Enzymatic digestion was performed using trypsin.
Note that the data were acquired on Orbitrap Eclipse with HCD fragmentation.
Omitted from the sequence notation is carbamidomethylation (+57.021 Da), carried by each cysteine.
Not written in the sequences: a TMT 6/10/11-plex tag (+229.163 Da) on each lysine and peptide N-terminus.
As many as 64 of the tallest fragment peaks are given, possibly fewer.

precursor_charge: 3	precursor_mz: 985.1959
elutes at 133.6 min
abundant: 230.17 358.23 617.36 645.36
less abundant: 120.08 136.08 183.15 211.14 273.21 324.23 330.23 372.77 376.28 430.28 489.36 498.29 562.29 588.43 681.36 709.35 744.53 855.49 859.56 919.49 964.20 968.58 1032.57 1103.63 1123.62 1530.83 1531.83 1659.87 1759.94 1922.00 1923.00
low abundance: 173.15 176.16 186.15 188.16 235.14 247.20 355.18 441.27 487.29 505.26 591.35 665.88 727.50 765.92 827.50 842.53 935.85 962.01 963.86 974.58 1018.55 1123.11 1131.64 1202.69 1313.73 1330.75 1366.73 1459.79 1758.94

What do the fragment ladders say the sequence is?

Precursor (3+) at m/z 985.1959: neutral mass 2952.566 Da.

For the y series, read from the C-terminus and start from water plus a proton (19.018):
y1 376.28: +357.26 = K(+229.16)
y2 489.36: +113.08 = L/I
y3 588.43: +99.07 = V
y4 744.53: +156.10 = R
y5 859.56: +115.03 = D
y6 974.58: +115.02 = D
y7 1103.63: +129.05 = E
y8 1202.69: +99.06 = V
y9 1330.75: +128.06 = Q
y10 1459.79: +129.04 = E
y11 1530.83: +71.04 = A
y12 1659.87: +129.04 = E
y13 1758.94: +99.07 = V
y14 1922.00: +163.06 = Y
From the final y ion to the full peptide (MH+): 1031.57 = an unresolved gap

b series, read from the N-terminus, starting from a proton (1.007):
b1 358.23: +357.22 = Q with the terminal +229.16
b2 505.26: +147.03 = M(+15.99)
b3 562.29: +57.03 = G
b4 709.35: +147.06 = F
b6 919.49: +210.14 = a gap that may be L/I + P (this step gives no order)
b7 1032.57: +113.08 = L/I

Reading, N- to C-terminus: QM(+15.99)GF[210.14 Da]LYVEAEQVEDDRVLK (unresolved stretches are given as masses). Mass does not tell L from I, so L stands for either.

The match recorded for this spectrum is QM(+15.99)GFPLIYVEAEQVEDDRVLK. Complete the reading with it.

210.14 Da is PL, whose residues add up to 210.137.
The peptide's calculated mass is 2952.567 Da.

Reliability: secure
Labelled peaks: 376.28 y1, 489.36 y2, 588.43 y3, 744.53 y4, 372.77 y4^2+, 859.56 y5, 430.28 y5^2+, 974.58 y6, 1103.63 y7, 1202.69 y8, 1330.75 y9, 665.88 y9^2+, 1459.79 y10, 1530.83 y11, 765.92 y11^2+, 1659.87 y12, 1758.94 y13, 1922.00 y14, 1123.11 y17^2+, 358.23 b1, 505.26 b2, 562.29 b3, 709.35 b4, 919.49 b6, 1032.57 b7, 727.50 y4-17, 842.53 y5-17, 1313.73 y9-17, 441.27 b2-64, 498.29 b3-64, 645.36 b4-64, 855.49 b6-64, 968.58 b7-64, 1131.64 b8-64, 330.23 a1, 681.36 a4, 963.86 prec-64^3+, 183.15 internal PL-28, 211.14 internal PL, 324.23 internal PLI, 487.29 internal PLIY, 120.08 Imm-F, 136.08 Imm-Y, 230.17 tag ion, 1123.62 y17^2+ M+1, 1531.83 y11 M+1, 1759.94 y13 M+1, 1923.00 y14 M+1